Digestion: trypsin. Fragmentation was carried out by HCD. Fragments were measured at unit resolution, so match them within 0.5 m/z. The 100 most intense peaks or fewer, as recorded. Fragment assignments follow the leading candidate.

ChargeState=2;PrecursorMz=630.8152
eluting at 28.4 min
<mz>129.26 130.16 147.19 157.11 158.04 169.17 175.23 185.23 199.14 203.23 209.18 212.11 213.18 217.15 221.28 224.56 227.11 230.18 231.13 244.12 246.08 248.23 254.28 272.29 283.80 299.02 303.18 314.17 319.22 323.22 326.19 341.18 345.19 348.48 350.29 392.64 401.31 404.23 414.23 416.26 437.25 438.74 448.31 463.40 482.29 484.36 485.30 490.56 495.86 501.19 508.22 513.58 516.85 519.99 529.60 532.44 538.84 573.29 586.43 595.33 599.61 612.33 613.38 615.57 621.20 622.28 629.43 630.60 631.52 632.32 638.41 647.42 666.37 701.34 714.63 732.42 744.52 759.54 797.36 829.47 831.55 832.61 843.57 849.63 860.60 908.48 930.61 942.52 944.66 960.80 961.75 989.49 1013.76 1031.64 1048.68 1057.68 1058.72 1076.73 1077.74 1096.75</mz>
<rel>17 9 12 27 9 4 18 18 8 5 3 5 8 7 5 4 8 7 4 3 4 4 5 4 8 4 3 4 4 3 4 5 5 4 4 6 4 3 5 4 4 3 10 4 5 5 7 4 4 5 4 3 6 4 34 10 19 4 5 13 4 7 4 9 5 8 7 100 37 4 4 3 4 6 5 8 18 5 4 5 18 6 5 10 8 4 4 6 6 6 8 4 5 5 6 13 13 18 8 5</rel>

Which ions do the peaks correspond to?
ion	m/z
y1 +K	147.19
y2 +T	248.23
y3 +A	319.22
y4 +E	448.31
y5 +F	595.33
y6 +H	732.42
y7 +Q	860.60
y8 +E	989.49
y9 +S	1076.73
y9++	538.84
b2 +AL	185.23
b3 +S	272.29
b4 +E	401.31
b6 +QH	666.37
b8 +FE	942.52
y1-H2O	129.26
y2-H2O	230.18
b3-H2O	254.28
a2	157.11
y9 iso1	1077.74

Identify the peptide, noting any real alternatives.
ALSEQHFEATK - 99%